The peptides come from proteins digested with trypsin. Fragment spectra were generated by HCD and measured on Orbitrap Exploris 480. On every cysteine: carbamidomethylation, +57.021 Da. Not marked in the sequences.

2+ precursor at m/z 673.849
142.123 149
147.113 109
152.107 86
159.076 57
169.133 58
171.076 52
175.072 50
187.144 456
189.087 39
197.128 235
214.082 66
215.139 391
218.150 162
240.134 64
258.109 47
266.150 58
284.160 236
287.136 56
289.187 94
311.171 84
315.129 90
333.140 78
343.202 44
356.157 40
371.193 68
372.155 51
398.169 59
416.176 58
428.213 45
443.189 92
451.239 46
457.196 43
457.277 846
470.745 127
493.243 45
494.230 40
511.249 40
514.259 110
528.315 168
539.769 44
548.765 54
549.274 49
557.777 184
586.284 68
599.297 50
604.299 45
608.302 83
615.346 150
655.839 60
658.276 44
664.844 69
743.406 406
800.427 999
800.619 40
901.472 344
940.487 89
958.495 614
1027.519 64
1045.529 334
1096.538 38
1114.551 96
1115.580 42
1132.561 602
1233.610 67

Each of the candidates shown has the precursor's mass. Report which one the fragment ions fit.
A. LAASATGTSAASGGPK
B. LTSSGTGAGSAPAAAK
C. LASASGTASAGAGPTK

B
Count the b and y ions that match: 3 for A, 16 for B and 3 for C.

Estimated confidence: 99%
Fragment matches: y1 147.113, internal GT 159.076, internal TS-H2O 171.076, internal SS 175.072, a2 187.144, internal TS 189.087, b2-H2O 197.128, b2 215.139, y2 218.150, internal APA 240.134, b3-H2O 284.160, internal GTGA 287.136, y3 289.187, internal APAA 311.171, internal TSSG 333.140, y4-NH3 343.202, b4-H2O 371.193, b5-H2O 428.213, y11 2+ 451.239, y5 457.277, y12-H2O 2+ 470.745, y13-H2O 2+ 514.259, y6 528.315, y14-H2O 2+ 557.777, b7-H2O 586.284, b7 604.299, y15-H2O 2+ 608.302, y7 615.346, precursor-H2O 2+ 664.844, y9 743.406, y10 800.427, y11 901.472, y12-H2O 940.487, y12 958.495, y13-H2O 1027.519, y13 1045.529, y14-H2O 1114.551, y14 1132.561, y15 1233.610